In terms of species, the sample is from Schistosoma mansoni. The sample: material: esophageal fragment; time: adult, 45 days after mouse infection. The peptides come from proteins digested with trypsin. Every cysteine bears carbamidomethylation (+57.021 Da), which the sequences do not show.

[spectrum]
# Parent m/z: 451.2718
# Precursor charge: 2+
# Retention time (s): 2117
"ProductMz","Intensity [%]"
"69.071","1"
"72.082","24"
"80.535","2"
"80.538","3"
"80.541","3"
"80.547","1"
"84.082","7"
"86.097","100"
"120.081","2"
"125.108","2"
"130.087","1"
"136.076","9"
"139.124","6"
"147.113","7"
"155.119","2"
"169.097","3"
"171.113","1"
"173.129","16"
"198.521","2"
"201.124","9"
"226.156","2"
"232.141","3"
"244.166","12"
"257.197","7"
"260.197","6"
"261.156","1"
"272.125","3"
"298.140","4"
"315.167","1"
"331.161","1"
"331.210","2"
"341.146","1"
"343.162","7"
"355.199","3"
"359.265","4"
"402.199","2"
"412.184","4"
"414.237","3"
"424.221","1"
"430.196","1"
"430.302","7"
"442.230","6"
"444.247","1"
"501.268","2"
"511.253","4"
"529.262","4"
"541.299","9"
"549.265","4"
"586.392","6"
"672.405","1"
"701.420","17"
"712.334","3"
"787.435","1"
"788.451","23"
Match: IVNSLDLK (prob. 60%); IDSINVLK (prob. 15%)
Neutral mass: 900.529 Da
Interpreted peaks for the leading candidate: 86.097 (immonium L/I); 72.082 (immonium V); 788.451 (y7); 173.129 (internal SL-CO); 201.124 (internal SL); 147.113 (y1); 84.082 (immonium K-NH3); 260.197 (y2); 414.237 (b4); 315.167 (internal NSL); 130.087 (y1-NH3); 430.196 (internal NSLD)